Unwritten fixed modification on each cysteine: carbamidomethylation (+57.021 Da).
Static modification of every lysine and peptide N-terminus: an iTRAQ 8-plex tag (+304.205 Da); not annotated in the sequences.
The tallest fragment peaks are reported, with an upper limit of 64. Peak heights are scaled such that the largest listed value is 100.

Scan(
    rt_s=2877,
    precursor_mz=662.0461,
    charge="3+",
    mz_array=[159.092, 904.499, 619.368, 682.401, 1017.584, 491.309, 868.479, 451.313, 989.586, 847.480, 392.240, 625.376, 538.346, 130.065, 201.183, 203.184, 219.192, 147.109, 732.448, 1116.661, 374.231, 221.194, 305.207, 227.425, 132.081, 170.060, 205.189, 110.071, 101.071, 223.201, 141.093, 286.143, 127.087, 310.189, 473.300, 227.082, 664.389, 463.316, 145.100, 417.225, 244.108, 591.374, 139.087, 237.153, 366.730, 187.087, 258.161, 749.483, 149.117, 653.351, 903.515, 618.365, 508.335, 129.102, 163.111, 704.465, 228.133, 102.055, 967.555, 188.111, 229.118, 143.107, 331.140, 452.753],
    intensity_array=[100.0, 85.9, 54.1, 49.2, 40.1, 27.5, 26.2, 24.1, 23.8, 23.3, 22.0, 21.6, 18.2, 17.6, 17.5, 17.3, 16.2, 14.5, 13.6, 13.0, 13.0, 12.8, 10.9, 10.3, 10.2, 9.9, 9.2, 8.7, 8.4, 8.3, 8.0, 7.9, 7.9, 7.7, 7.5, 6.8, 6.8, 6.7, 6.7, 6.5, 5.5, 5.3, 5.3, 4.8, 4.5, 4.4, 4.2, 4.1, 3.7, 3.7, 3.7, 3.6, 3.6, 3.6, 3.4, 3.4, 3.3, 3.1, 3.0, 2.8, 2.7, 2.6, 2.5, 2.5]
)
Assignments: 451.313: y1 +K, 538.346: y2 +S, 625.376: y3 +S, 682.401: y4 +G, 868.479: y5 +W, 967.555: y6 +V, 392.240: b1 +S, 491.309: b2 +V, 619.368: b3 +Q, 732.448: b4 +L, 847.480: b5 +D, 904.499: b6 +G, 1017.584: b7 +L, 1116.661: b8 +V, 664.389: y4-H2O, 473.300: b2-H2O, 463.316: a2, 591.374: a3, 989.586: a7, 228.133: int VQ, 229.118: int LD, 244.108: int WG, 331.140: int WGS, 101.071: immonium Q, 159.092: immonium W
Candidate sequences:
  SVQLDGLVWGSSK | near certain, 99%
Formula: C75[13C]14H146N22[15N]2O26 | Error: -4.3 ppm | Intensity explained: 67% | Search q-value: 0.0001 | Precursor neutral mass: 1983.116 Da

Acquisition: The origin of the sample is Capra hircus. Sample conditions: strain: Anhui white goat; material: ovary; itraq mix: prepubertal and pubertal ovaries. Digestion: trypsin. Which instrument? Q Exactive HF.